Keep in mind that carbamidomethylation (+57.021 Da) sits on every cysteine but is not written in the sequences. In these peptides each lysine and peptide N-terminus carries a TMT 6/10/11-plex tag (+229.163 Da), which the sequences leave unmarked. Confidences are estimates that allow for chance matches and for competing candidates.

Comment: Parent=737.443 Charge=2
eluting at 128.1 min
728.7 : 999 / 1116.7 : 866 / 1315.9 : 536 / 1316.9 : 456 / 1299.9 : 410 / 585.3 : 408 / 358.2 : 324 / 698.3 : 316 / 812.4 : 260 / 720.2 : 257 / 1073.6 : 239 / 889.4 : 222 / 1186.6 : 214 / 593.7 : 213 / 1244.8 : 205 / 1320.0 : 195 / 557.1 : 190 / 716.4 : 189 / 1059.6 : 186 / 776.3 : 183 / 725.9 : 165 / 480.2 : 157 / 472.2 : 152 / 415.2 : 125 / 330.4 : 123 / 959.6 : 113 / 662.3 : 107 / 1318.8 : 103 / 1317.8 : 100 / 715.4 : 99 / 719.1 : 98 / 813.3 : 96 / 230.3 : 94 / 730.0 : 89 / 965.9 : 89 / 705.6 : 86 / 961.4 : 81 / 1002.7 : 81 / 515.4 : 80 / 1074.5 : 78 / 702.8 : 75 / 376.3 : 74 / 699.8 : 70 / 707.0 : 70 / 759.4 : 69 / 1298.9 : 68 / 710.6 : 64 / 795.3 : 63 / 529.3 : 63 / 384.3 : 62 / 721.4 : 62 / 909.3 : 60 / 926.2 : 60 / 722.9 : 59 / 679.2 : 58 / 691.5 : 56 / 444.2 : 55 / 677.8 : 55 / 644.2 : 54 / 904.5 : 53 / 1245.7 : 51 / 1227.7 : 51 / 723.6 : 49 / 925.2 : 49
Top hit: QGGILNFNLLR, probability 0.99
Modifications: only the fixed ones; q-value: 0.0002; Protein match: Molybdenum cofactor sulfurase (PAPYR_3385, A0ABQ8US68); Protein positions: 439-449
Fragment annotation: 358.2: b1, 384.3: y3-NH3, 415.2: b2, 444.2: a3, 472.2: b3, 515.4: y4, 585.3: b4, 662.3: y5, 698.3: b5, 728.7: p-H2O 2+, 759.4: y6-NH3, 776.3: y6, 795.3: b6-NH3, 812.4: b6, 813.3: b6 isotope, 889.4: y7, 959.6: b7, 1002.7: y8, 1059.6: y9, 1073.6: b8, 1074.5: b8 isotope, 1116.7: y10, 1186.6: b9, 1299.9: b10

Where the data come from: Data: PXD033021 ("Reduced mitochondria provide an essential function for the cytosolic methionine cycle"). The material is from Paratrimastix pyriformis. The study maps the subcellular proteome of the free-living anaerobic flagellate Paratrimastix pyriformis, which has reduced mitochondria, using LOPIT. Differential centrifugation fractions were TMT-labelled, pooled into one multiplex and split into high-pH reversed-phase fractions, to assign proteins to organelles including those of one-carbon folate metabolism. The sample: material: cells; tmt channels: differential centrifugation subcellular fractions (LOPIT). Protein digestion was performed with trypsin. Instrument: Orbitrap Fusion; fragmentation: CID. Fragment tolerance: 0.5 m/z.